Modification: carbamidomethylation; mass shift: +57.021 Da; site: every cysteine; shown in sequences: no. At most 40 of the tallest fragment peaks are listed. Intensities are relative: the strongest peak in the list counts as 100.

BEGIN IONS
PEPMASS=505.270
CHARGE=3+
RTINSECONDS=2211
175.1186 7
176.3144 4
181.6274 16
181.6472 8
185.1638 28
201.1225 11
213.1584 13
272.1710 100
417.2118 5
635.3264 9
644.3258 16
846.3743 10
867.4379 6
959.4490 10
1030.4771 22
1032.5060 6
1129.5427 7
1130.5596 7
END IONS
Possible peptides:
1. IVALSYIEHTDPR, 90%
Modifications: none | Intensity explained: 66% | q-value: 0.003 | Protein's organism: Saccharomyces cerevisiae | Measured neutral mass: 1512.788 Da | Order not shown by the fragments: I1-V2, A3-S5, I7-D11
Ions assigned: 175.1186 (y1); 185.1638 (a2); 201.1225 (LS internal); 213.1584 (b2); 272.1710 (y2); 867.4379 (y7); 1030.4771 (y8)

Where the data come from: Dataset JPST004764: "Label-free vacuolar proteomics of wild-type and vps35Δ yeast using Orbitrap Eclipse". Sample from Saccharomyces cerevisiae. Sample details: strain: BY4741; material: isolated vacuoles; genotype: vps35 deletion; time: stationary phase. The digest was prepared with trypsin. Recorded with HCD fragmentation (instrument: Orbitrap Eclipse).